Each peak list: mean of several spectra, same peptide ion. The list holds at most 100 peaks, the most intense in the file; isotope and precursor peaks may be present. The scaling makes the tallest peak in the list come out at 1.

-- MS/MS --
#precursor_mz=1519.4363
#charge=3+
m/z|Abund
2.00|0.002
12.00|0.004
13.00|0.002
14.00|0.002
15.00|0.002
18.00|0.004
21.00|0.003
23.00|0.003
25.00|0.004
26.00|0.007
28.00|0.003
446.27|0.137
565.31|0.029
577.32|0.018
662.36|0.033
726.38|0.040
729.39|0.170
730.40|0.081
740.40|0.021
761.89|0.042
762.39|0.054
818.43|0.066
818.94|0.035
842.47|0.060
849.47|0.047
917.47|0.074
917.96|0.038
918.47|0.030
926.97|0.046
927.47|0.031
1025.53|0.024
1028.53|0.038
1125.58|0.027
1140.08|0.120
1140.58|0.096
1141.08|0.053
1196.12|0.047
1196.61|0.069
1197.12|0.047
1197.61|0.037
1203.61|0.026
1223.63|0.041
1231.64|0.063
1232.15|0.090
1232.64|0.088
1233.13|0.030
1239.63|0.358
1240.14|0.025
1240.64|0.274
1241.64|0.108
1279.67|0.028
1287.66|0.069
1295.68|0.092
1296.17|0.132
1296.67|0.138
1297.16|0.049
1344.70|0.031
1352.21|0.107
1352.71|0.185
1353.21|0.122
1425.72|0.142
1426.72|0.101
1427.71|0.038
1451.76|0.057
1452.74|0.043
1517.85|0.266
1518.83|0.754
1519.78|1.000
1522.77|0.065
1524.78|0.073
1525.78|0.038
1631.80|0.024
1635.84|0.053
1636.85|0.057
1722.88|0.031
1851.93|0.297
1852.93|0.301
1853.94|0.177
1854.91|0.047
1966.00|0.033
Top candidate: VTGGLHQRPEYNVALSEPTLDLAQ(+0.98)LPTEVWPN(+0.98)GELPADLASR
Estimated probability: 75%
Could also be: VTGGLHQRPEYN(+0.98)VALSEPTLDLAQ(+0.98)LPTEVWPNGELPADLASR 15%
From protein: Inorganic triphosphatase (ygiF, P30871); Protein positions: 74-115
Fragment annotation, assuming the first: 1852.93 (b17 iso1); 1851.93 (b17); 1853.94 (b17 iso2); 729.39 (y7); 446.27 (y4); 1140.08 (y21^2+); 1140.58 (y21^2+ iso1); 1232.15 (b23^2+ iso1); 1232.64 (b23^2+ iso2); 730.40 (y7 iso1); 917.47 (b17-H2O^2+); 1287.66 (b24-NH3^2+); 1196.61 (b22^2+ iso1); 818.43 (b15^2+); 1522.77 (b14); 1231.64 (b23^2+); 842.47 (y8); 1636.85 (b15 iso1); 762.39 (b14^2+ iso1); 1635.84 (b15); 1141.08 (y21^2+ iso2); 1196.12 (b22^2+); 1197.12 (b22^2+ iso2); 849.47 (b8); 1452.74 (y40^3+); 761.89 (b14^2+); 726.38 (b13^2+); 917.96 (b17-H2O^2+ iso1); 1028.53 (y10); 1197.61 (b22^2+ iso3); 818.94 (b15^2+ iso1); 1966.00 (y18); 1722.88 (b16); 918.47 (b17-H2O^2+ iso2); 1233.13 (b23^2+ iso3); 565.31 (b6); 1025.53 (b19^2+)

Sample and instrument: The sample analysed here came from Escherichia coli. The fragments were produced by HCD.